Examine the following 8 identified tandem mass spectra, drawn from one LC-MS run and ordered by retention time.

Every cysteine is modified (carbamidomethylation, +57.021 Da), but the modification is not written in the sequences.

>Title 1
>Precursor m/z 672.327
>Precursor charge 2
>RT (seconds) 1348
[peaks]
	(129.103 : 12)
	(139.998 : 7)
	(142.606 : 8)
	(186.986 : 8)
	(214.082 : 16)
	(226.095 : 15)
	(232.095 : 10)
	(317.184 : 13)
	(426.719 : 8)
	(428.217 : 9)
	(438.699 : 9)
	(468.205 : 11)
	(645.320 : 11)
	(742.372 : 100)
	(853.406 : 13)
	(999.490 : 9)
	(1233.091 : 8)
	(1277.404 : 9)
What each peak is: 129.10 -> y1-H2O, 214.08 -> b3-H2O, 232.10 -> b3, 426.72 -> y8-H2O²⁺, 428.22 -> int. GLEQ, 468.21 -> int. PPASD, 645.32 -> y6, 742.37 -> y7, 853.41 -> y8-NH3, 999.49 -> y9
Proposed peptide: SSGLEQPPASDQK, 90%
Cleavages seen: 4 of 12 | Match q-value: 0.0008 | Measured neutral mass: 1342.639 Da

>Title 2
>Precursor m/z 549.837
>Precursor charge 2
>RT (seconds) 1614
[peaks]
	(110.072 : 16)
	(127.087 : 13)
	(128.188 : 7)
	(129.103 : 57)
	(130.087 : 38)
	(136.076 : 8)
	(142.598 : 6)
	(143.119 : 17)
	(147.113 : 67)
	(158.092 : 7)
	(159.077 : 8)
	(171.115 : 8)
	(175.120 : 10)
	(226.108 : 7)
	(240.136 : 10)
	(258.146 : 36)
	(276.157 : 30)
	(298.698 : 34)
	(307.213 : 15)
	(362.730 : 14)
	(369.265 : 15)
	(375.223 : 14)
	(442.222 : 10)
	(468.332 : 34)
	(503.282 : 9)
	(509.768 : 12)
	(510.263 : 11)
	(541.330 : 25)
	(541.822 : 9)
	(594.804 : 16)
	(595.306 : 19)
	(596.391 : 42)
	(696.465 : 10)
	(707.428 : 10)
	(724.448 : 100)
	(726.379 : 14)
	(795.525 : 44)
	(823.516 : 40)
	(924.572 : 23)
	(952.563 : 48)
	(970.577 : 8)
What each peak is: 129.10 -> y1-H2O, 130.09 -> y1-NH3, 147.11 -> y1, 258.15 -> y2-H2O, 276.16 -> y2, 298.70 -> b5²⁺, 362.73 -> b6²⁺, 369.27 -> b3, 375.22 -> y3, 468.33 -> b4, 503.28 -> y4, 541.33 -> precursor-NH3²⁺, 596.39 -> b5, 707.43 -> b6-NH3, 724.45 -> b6, 795.53 -> a7, 823.52 -> b7, 924.57 -> a8, 952.56 -> b8
Proposed peptide: RLVVQQVEK, 99%
Cleavages seen: 6 of 8 | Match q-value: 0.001 | Measured neutral mass: 1097.659 Da

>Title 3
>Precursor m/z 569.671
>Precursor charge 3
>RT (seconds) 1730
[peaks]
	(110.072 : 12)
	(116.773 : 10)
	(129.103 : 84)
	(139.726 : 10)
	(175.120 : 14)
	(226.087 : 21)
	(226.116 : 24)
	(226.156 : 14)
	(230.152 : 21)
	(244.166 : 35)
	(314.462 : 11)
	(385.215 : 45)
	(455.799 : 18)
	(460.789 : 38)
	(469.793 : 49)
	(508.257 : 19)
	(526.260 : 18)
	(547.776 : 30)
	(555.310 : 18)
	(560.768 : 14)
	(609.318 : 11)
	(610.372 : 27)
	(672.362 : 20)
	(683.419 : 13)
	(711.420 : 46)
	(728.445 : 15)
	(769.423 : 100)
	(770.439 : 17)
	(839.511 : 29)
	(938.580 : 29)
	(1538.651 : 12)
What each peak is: 129.10 -> y1-H2O, 226.16 -> y2-H2O, 230.15 -> int. TK, 244.17 -> y2, 385.22 -> y9²⁺, 460.79 -> b9-H2O²⁺, 469.79 -> b9²⁺, 610.37 -> b6, 672.36 -> y8, 683.42 -> a7, 711.42 -> b7, 769.42 -> y9, 839.51 -> b8, 938.58 -> b9
Proposed peptide: SVRAPVTKVPAGGGSVPK, 90%
Cleavages seen: 6 of 17 | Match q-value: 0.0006 | Measured neutral mass: 1705.991 Da

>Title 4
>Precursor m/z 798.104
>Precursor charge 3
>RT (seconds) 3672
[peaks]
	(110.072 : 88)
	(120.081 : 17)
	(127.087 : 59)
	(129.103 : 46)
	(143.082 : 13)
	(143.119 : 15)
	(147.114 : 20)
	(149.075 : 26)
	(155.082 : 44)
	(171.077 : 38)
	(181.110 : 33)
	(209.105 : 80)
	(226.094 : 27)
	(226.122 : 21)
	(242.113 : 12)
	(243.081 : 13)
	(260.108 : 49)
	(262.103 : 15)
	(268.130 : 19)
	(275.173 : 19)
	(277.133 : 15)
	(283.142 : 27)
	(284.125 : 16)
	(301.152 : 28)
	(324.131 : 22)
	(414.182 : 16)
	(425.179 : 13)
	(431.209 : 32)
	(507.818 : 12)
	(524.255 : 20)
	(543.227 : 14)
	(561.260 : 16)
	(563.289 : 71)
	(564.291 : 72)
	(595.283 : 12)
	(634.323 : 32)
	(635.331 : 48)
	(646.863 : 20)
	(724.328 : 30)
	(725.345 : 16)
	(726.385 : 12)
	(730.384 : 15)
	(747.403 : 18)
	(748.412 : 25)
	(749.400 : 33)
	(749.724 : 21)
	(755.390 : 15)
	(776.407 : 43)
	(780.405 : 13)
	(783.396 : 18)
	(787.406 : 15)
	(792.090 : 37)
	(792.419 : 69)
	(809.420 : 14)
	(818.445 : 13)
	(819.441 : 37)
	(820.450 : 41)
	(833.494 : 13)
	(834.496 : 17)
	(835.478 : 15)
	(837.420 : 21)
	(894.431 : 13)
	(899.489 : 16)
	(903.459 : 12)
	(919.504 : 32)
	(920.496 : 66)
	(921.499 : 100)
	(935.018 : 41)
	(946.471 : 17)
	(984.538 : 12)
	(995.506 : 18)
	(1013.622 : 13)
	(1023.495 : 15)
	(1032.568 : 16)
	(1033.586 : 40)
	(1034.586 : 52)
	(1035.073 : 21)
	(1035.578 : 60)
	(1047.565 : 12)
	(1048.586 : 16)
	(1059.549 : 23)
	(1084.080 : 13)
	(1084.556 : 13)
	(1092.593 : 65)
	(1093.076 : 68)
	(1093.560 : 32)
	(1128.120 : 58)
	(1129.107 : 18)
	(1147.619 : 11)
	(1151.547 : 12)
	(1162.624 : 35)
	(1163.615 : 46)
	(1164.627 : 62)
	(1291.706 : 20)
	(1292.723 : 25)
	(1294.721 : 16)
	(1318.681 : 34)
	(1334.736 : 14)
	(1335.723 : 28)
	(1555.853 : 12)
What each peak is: 110.07 -> imm. H, 129.10 -> y1-H2O, 147.11 -> y1, 181.11 -> a2, 209.11 -> b2, 275.17 -> y2, 324.13 -> b3, 425.18 -> b4, 524.26 -> b5, 595.28 -> b6, 724.33 -> b7, 792.09 -> precursor-H2O³⁺, 792.42 -> precursor-NH3³⁺, 809.42 -> a8, 837.42 -> b8, 894.43 -> b9, 899.49 -> y15²⁺, 935.02 -> y16²⁺, 984.54 -> y17²⁺, 995.51 -> b18²⁺, 1013.62 -> y8, 1035.07 -> y18²⁺, 1059.55 -> b19²⁺, 1084.08 -> y19-NH3²⁺, 1092.59 -> y19²⁺, 1128.12 -> y20²⁺, 1151.55 -> b11, 1555.85 -> y13
Proposed peptide: HADTVAELGEQIDNLQRVKQK, 90%
Cleavages seen: 14 of 20 | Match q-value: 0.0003 | Measured neutral mass: 2391.290 Da

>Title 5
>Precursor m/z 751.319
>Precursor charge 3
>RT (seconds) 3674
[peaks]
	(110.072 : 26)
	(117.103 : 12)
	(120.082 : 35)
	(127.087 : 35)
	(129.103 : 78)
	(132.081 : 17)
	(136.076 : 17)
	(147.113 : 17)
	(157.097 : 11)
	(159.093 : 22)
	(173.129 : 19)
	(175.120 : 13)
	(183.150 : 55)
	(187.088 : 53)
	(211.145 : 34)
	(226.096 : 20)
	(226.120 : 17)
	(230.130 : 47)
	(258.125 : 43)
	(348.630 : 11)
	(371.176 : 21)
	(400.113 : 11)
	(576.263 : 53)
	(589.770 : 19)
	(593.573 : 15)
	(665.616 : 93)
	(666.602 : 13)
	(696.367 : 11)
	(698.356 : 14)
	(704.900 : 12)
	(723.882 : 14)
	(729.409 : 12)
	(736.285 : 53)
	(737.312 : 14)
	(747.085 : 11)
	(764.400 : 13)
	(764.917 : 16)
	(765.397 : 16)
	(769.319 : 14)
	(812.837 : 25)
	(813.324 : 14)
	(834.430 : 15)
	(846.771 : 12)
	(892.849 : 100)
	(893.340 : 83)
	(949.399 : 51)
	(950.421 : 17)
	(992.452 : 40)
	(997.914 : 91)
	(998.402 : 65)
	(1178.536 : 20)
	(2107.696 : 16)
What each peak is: 159.09 -> imm. W, 175.12 -> y1, 230.13 -> a2, 258.13 -> b2, 371.18 -> int. PLC, 576.26 -> y5, 589.77 -> y10²⁺, 665.62 -> y17³⁺, 736.29 -> y6, 769.32 -> y13²⁺, 812.84 -> y14²⁺, 892.85 -> y15²⁺, 949.40 -> y16²⁺, 992.45 -> y9, 997.91 -> y17²⁺, 1178.54 -> y10
Proposed peptide: AWPLCSDDEWGAKCPSGCR, 99%
Cleavages seen: 10 of 18 | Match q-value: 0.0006 | Measured neutral mass: 2250.935 Da

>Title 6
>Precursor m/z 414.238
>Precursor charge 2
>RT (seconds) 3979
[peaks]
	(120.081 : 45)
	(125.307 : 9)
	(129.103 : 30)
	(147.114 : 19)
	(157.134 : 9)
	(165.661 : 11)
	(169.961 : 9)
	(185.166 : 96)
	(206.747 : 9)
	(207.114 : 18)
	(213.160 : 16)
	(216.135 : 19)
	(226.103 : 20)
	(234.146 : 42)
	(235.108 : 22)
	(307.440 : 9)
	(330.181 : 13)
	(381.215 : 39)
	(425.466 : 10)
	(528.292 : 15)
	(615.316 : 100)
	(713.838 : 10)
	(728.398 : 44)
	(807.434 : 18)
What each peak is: 120.08 -> imm. F, 129.10 -> y1-H2O, 147.11 -> y1, 185.17 -> a2, 207.11 -> int. SF-CO, 213.16 -> b2, 216.14 -> y2-H2O, 234.15 -> y2, 235.11 -> int. SF, 381.22 -> y3, 615.32 -> y5, 728.40 -> y6
Proposed peptide: VLSFFSK, 99%
Cleavages seen: 5 of 6 | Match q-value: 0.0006 | Measured neutral mass: 826.461 Da

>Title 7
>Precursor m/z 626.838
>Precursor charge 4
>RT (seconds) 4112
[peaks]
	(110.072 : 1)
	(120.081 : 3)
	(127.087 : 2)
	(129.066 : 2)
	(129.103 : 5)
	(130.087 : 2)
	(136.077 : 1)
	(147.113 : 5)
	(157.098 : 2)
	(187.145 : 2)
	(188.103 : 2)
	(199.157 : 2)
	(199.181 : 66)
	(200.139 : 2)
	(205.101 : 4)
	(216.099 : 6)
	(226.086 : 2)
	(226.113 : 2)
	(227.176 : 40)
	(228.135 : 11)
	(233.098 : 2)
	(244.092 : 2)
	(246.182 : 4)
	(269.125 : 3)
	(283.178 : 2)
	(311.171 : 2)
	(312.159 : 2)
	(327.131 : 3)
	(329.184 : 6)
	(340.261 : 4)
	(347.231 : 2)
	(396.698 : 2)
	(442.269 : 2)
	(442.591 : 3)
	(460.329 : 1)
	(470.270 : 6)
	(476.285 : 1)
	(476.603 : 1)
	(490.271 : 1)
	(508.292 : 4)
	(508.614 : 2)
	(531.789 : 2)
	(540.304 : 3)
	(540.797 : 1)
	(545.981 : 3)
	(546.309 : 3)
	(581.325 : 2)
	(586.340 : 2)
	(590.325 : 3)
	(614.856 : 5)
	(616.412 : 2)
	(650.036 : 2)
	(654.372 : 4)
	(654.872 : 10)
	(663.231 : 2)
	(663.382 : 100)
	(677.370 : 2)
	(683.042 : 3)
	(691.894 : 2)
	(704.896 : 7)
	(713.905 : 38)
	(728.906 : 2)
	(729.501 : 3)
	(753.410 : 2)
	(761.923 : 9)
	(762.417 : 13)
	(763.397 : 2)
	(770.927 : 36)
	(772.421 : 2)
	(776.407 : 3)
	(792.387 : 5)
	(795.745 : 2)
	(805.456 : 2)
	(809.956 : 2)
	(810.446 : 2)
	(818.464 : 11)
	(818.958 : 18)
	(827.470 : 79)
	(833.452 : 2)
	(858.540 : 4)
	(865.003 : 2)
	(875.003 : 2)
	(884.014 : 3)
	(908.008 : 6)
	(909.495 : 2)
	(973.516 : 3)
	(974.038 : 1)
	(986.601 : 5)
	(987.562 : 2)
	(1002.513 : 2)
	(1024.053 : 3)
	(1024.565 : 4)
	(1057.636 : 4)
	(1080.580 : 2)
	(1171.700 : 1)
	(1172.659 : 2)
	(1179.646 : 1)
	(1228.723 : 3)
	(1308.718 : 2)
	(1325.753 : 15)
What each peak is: 129.07 -> b2, 129.10 -> y1-H2O, 130.09 -> y1-NH3, 147.11 -> y1, 216.10 -> a3, 226.09 -> b3-H2O, 244.09 -> b3, 283.18 -> int. GKP, 327.13 -> b4-H2O, 396.70 -> y7²⁺, 663.38 -> y12-H2O²⁺, 683.04 -> y19³⁺, 728.91 -> y13²⁺, 772.42 -> y14²⁺, 792.39 -> y7, 908.01 -> y17²⁺, 973.52 -> y18²⁺, 1002.51 -> y9, 1024.05 -> y19²⁺, 1080.58 -> y20²⁺, 1179.65 -> y22-H2O²⁺, 1325.75 -> y12-H2O
Proposed peptide: AGDTITMSAISIRGKPLPTSSWSK, 90%
Cleavages seen: 11 of 23 | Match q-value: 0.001 | Measured neutral mass: 2503.323 Da
Probable co-eluting peptide: LILNTPGNAQELRITVK/3 at m/z 627.37, with 227.18 -> b2, 246.18 -> y2, 340.26 -> b3, 616.41 -> y5, 729.50 -> y6, 858.54 -> y7, 986.60 -> y8, 1057.64 -> y9

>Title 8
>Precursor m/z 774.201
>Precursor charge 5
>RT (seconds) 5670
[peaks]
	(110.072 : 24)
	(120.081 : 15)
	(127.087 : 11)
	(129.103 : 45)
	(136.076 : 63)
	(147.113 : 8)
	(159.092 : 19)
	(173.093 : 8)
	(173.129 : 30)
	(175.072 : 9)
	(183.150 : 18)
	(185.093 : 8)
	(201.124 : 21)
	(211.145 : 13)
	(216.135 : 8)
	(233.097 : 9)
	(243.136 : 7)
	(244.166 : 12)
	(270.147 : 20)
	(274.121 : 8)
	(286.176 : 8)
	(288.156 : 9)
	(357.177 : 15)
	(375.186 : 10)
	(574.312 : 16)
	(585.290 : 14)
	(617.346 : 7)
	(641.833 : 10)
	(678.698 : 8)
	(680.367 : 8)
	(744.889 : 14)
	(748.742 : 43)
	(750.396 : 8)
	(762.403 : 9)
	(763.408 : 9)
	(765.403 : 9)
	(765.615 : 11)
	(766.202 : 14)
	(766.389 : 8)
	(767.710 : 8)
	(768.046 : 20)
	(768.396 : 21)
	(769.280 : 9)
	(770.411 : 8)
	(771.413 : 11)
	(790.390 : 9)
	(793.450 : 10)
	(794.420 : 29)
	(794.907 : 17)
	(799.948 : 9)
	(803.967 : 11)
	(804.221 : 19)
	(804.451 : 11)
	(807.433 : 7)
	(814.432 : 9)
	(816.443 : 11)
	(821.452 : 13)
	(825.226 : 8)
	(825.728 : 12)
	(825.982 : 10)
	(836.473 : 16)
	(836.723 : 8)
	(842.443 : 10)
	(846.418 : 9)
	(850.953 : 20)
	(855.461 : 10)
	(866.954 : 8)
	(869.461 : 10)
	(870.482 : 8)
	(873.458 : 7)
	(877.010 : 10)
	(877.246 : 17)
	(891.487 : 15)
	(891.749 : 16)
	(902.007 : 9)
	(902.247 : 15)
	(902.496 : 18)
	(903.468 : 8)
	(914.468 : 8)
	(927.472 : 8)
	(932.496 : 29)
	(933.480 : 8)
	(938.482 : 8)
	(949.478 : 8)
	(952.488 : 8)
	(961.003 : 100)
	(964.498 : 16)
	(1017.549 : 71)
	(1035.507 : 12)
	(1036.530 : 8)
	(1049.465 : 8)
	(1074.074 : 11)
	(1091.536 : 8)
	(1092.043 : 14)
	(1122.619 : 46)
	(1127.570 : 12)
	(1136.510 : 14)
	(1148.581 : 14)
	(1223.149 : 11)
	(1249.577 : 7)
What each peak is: 136.08 -> imm. Y, 159.09 -> imm. W, 173.13 -> int. SI-CO, 175.07 -> b2, 183.15 -> int. PI-CO, 185.09 -> int. SP, 201.12 -> int. SI, 211.15 -> int. PI, 216.14 -> int. SK, 270.15 -> b3-H2O, 274.12 -> int. SW, 288.16 -> b3, 357.18 -> b4-H2O, 375.19 -> b4, 574.31 -> y4, 678.70 -> y17³⁺, 680.37 -> y11²⁺, 744.89 -> y12²⁺, 748.74 -> y19³⁺, 790.39 -> y6, 794.42 -> y13²⁺, 842.44 -> y14-NH3²⁺, 850.95 -> y14²⁺, 932.50 -> y15²⁺, 952.49 -> y16-NH3²⁺, 961.00 -> y16²⁺, 964.50 -> b27³⁺, 1017.55 -> y17²⁺, 1074.07 -> y18²⁺, 1122.62 -> y19²⁺, 1127.57 -> b11-NH3, 1223.15 -> y22²⁺
Proposed peptide: SSISLSWSKPAYDGGSPIIGYLVEVKRADTDNWVR, 90%
Cleavages seen: 16 of 34 | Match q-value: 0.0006 | Measured neutral mass: 3865.969 Da

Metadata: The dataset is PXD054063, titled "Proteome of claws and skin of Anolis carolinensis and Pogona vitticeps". Organisms in this study: Anolis carolinensis and Pogona vitticeps. The sample: material: back skin. Protease used: trypsin. Acquisition: HCD on Orbitrap Exploris 480.